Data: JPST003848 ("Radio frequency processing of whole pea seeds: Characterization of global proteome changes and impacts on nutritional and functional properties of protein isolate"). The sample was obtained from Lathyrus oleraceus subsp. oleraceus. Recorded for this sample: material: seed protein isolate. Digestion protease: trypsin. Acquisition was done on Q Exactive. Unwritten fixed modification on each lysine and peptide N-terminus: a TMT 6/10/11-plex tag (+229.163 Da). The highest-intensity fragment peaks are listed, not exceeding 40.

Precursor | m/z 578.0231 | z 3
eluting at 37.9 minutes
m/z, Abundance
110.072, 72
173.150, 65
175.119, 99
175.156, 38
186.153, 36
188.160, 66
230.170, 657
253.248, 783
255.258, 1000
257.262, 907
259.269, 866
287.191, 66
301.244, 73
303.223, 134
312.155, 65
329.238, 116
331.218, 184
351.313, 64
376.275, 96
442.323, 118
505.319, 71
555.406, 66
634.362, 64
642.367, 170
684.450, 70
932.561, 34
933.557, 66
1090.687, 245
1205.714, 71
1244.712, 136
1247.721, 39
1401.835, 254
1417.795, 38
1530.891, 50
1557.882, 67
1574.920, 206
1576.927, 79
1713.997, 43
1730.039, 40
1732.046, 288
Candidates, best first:
  TPVDVKEEK | 99%
Elemental formula: C69[13C]12H137N14[15N]3O23
Precursor mass error: +5.1 ppm
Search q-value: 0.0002
Protein's organism: Pisum sativum
Stretches of unproven order: P2-V3, V5-K6
Annotated peaks:
mz,ion
230.170,intact tag
1732.046,prec
1401.835,y8
1090.687,y5
331.218,b1
642.367,b4
303.223,a1
376.275,y1
1205.714,y6
505.319,y2
634.362,y3